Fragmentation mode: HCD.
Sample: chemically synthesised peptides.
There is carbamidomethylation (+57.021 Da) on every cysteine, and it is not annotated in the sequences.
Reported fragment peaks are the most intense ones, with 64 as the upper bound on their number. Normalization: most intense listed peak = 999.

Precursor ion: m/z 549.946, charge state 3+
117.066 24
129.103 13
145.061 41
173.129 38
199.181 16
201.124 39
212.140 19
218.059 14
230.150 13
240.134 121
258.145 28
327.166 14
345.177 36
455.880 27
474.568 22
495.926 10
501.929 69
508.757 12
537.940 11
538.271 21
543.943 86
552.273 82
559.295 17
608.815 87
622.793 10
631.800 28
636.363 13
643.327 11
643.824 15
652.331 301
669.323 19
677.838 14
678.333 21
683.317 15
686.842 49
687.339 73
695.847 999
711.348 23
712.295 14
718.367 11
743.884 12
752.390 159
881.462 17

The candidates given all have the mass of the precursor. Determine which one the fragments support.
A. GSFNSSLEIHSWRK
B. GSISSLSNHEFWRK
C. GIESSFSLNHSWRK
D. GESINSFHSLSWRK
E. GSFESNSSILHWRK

B fits best. b and y ions matched to peaks: 2 for A, 10 for B, 0 for C, 0 for D and 2 for E.

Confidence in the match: confident
Labelled peaks:
y4	636.363
y7++ +NHE	508.757
y8++ +S	552.273
y9++ +L	608.815
y10++ +S	652.331
y11++ +S	695.847
y12++ +I	752.390
y12+++	501.929
b2 +GS	145.061
b3 +I	258.145
b4 +S	345.177
y1-H2O	129.103
y10-H2O++	643.327
y10-NH3++	643.824
y11-H2O++	686.842
y11-NH3++	687.339
b3-H2O	240.134
b4-H2O	327.166
a2	117.066
a3	230.150
prec-H2O+++	543.943
internal SI-CO	173.129
internal SI	201.124